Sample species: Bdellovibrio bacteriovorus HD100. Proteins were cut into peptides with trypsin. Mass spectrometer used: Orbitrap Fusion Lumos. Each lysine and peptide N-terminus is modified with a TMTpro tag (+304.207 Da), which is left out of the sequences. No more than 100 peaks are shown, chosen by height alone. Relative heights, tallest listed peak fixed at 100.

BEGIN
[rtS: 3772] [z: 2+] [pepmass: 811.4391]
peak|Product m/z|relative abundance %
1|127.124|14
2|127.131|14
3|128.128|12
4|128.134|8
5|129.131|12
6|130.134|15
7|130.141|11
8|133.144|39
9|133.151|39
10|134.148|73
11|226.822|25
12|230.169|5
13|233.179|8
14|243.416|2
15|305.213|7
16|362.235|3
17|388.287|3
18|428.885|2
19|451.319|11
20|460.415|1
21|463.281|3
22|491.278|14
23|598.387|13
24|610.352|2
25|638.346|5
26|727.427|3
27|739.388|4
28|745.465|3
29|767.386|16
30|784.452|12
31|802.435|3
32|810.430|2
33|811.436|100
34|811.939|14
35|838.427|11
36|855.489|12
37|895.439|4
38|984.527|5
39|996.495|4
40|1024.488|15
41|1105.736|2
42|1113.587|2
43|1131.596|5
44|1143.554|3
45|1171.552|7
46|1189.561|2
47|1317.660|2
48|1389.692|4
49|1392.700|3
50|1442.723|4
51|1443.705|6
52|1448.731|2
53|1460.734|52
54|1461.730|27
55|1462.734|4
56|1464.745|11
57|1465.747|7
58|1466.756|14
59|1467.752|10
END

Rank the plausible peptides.
- GEFEAGEFK (99%)

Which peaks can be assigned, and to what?
811.44 (parent²⁺) | 134.15 (reporter) | 133.14 (reporter) | 133.15 (reporter) | 767.39 (b4) | 130.13 (reporter) | 1024.49 (b7) | 127.13 (reporter) | 811.94 (parent²⁺ 13C) | 127.12 (reporter) | 491.28 (b2) | 598.39 (y2) | 129.13 (reporter) | 784.45 (y4) | 128.13 (reporter) | 855.49 (y5) | 838.43 (b5) | 130.14 (reporter) | 451.32 (y1) | 128.13 (reporter) | 305.21 (whole tag) | 1171.55 (b8) | 638.35 (b3) | 1131.60 (y7) | 984.53 (y6) | 739.39 (a4) | 895.44 (b6) | 996.50 (a7) | 463.28 (a2) | 727.43 (y3) | 362.24 (b1) | 1143.55 (a8) | 802.44 (parent-H2O²⁺) | 1113.59 (y7-H2O) | 810.43 (a5) | 610.35 (a3)

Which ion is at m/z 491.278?
m/z 491.278 is labelled b2, which refers to the first 2 residues (GE), charge 1+.

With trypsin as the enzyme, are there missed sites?
It has none.